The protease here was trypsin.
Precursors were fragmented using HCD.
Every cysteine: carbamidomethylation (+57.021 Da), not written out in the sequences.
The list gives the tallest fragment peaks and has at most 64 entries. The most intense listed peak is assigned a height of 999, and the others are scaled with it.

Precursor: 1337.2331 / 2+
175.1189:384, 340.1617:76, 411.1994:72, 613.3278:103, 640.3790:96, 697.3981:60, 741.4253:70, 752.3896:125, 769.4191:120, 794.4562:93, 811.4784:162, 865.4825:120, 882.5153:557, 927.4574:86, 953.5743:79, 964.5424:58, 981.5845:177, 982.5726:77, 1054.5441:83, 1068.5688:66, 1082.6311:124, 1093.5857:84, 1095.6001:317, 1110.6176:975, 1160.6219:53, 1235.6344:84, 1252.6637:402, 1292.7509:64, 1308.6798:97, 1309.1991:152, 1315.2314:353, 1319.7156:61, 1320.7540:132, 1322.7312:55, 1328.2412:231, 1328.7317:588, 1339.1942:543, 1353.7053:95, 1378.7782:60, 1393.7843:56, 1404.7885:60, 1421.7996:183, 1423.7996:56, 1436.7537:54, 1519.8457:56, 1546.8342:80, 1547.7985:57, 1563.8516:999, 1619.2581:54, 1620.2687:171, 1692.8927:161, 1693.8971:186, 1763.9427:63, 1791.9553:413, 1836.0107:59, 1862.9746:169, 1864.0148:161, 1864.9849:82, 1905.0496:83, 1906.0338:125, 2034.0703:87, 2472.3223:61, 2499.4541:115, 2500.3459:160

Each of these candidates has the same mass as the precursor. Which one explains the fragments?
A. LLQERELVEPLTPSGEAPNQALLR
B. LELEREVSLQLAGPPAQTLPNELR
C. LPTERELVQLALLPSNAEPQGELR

A, i.e. LLQERELVEPLTPSGEAPNQALLR. b and y ions that find a matching peak: 19 for A, 2 for B and 1 for C.

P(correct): 99%
Peak annotations: y15 (1563.8516), b9 (1110.6176), precursor-NH3 2+ (1328.7317), b7 (882.5153), b16 (1791.9553), y12 (1252.6637), y1 (175.1189), y20 2+ (1095.6001), precursor-H2O 2+ (1328.2412), y16 M+1 (1693.8971), b12 (1421.7996), b8 (981.5845), b17 (1862.9746), y7 (811.4784), y16 (1692.8927), b11 (1320.7540), b6-NH3 (752.3896), b7-NH3 (865.4825), b6 (769.4191), b5 (640.3790), y13 (1353.7053), y7-NH3 (794.4562), y19 (2034.0703), y12-NH3 (1235.6344), b9-NH3 (1093.5857), y18 (1905.0496), y15-NH3 (1546.8342), a8 (953.5743), int(PNQ) (340.1617), int(APNQ) (411.1994), a6 (741.4253), y10 (1068.5688), a11 (1292.7509), b12-NH3 (1404.7885), y6-NH3 (697.3981), b8-NH3 (964.5424)